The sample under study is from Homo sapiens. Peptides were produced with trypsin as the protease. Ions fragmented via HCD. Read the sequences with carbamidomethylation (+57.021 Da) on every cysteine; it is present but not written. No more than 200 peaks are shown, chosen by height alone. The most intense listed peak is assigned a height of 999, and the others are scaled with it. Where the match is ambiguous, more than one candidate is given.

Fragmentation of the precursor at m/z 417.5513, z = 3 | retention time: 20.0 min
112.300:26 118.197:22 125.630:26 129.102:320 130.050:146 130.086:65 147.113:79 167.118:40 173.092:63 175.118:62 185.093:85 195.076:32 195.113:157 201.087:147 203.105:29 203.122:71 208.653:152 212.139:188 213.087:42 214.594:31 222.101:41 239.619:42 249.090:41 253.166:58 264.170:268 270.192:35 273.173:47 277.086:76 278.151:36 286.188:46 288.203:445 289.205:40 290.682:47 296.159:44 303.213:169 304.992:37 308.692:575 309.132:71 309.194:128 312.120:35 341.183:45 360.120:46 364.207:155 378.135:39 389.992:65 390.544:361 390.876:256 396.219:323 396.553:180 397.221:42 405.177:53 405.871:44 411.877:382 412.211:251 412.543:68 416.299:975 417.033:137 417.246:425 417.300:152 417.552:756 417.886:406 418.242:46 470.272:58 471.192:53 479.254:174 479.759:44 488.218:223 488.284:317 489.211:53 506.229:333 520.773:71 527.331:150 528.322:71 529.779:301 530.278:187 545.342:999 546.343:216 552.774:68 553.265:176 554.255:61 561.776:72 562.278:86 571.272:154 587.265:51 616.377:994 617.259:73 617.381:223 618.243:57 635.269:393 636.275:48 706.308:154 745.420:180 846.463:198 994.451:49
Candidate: KM(+15.99)ETEAELRK
Reliability: 99%
Other candidates: none close
Modified residues: oxidation on M2 | Chemical formula: C51H91N15O19S | Calculated mass: 1249.6336 Da | Source protein: Cilia- and flagella-associated protein 45 (CFAP45, Q9UL16) | Position in protein: 413-422
Interpreted peaks:
129.102: y1-H2O
130.086: y1-NH3
147.113: y1
173.092: internal-EA-CO
201.087: internal-EA
208.653: y3 2+
212.139: b2-CH4SO
249.090: internal-M(+15.99)E-CO
264.170: y4-H2O 2+
270.192: internal-LR
273.173: y4 2+
277.086: internal-M(+15.99)E
286.188: y2-NH3
303.213: y2
308.692: y5 2+
309.132: b5-H2O 2+
309.194: y5 2+ isotope
341.183: b3-CH4SO
360.120: internal-M(+15.99)ET-H2O
364.207: y6-H2O 2+
378.135: internal-M(+15.99)ET
396.219: parent-CH4SO 3+
396.553: parent-CH4SO 3+ isotope
405.177: b3
411.877: parent-NH3 3+
412.211: parent-NH3 3+ isotope
412.543: parent-NH3 3+ 2nd isotope
417.552: parent 3+
417.886: parent 3+ isotope
470.272: internal-AELR
479.254: y8-H2O 2+
479.759: y8-H2O 2+ isotope
488.218: b4-H2O
506.229: b4
527.331: y4-H2O
529.779: y9-CH4SO 2+
530.278: y9-CH4SO 2+ isotope
545.342: y4
546.343: y4 isotope
552.774: b9 2+
553.265: y9-NH3 2+
561.776: y9 2+
562.278: y9 2+ isotope
571.272: b5-CH4SO
616.377: y5
617.259: b5-H2O
617.381: y5 isotope
618.243: b5-NH3
635.269: b5
636.275: b5 isotope
706.308: b6
745.420: y6
846.463: y7